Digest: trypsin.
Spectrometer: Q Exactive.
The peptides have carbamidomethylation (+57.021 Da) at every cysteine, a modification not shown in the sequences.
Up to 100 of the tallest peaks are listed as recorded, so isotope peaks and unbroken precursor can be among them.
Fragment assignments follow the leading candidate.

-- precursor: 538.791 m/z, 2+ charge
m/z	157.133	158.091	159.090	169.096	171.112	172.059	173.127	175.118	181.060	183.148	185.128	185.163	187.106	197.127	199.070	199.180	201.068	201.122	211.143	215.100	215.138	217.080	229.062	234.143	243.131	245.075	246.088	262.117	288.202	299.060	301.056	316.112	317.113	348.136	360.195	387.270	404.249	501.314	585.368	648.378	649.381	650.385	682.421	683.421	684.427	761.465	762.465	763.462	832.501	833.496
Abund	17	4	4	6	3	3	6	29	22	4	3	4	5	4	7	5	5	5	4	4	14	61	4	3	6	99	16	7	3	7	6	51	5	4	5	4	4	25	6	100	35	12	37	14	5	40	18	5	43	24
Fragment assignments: 157.133 (internal-AI-CO); 158.091 (y1-NH3); 175.118 (y1); 185.128 (internal-AI); 217.080 (a2); 245.075 (b2); 262.117 (internal-FN); 288.202 (y2); 316.112 (b3); 317.113 (b3 iso1); 387.270 (y3); 501.314 (y4); 648.378 (y5); 649.381 (y5 iso1); 650.385 (y5 iso2); 761.465 (y6); 762.465 (y6 iso1); 763.462 (y6 iso2); 832.501 (y7)
Interpretation: DEAIFNVLR 0.99
Chemical formula: C48H77N13O15; Monoisotopic mass: 1075.5662 Da; Backbone bonds with an ion: 7 of 8; Measured neutral mass: 1075.567 Da; Residues the ladder does not order: D1-E2